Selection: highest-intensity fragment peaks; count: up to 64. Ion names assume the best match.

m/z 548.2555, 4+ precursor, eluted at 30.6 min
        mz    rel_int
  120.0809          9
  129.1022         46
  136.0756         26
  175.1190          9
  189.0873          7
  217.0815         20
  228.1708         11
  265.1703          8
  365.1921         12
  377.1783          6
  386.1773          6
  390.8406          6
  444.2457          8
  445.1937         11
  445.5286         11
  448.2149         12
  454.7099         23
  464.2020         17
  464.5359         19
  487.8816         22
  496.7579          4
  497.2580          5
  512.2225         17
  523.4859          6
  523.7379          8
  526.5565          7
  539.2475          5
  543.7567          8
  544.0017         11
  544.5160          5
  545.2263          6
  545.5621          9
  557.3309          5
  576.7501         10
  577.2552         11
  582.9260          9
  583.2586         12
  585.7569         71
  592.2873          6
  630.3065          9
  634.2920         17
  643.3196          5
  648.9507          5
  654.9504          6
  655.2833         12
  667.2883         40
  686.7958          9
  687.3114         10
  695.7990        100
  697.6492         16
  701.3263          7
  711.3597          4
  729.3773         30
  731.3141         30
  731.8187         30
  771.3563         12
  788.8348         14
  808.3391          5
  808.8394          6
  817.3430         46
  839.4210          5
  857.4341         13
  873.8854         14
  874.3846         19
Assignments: Imm-F (120.08); Imm-Y (136.08); y1 (175.12); SE-28 internal (189.09); SE internal (217.08); b2 (228.17); b7^2 (365.19); y3 (377.18); y6^2 (386.18); y9^3 (390.84); b4 (444.25); y10^3 (445.19); y10^3 M+1 (445.53); y4 (448.21); y7^2 (454.71); y11^3 (464.20); y11^3 M+1 (464.54); y12^3 (487.88); y8^2 (512.22); y18^4 (523.49); y18^4 M+1 (523.74); prec-18^4 (543.76); prec-17^4 (544.00); y14^3 (545.23); y14^3 M+1 (545.56); b5 (557.33); y9-18^2 (576.75); y9-18^2 M+1 (577.26); y15^3 (582.93); y15^3 M+1 (583.26); y9^2 (585.76); y5 (634.29); y17^3 (654.95); y17^3 M+1 (655.28); y10^2 (667.29); y11-18^2 (686.80); y11^2 (695.80); y18^3 (697.65); b13-18^2 (701.33); b7 (729.38); y12^2 (731.31); y12^2 M+1 (731.82); y6 (771.36); y13^2 (788.83); y14-18^2 (808.34); y14-18^2 M+1 (808.84); y14^2 (817.34); b9-18 (839.42); b9 (857.43); y15^2 (873.89); y15^2 M+1 (874.38)
Ranking:
* VKSEIGDAGYFDHHWASDR: 99%
Mods: none; Monoisotopic mass: 2188.9926 Da; Matched intensity: 88%; Neutral mass: 2188.993 Da

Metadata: Experimental condition: run type: standard. Fragmentation was done with HCD. Sample: chemically synthesised peptides.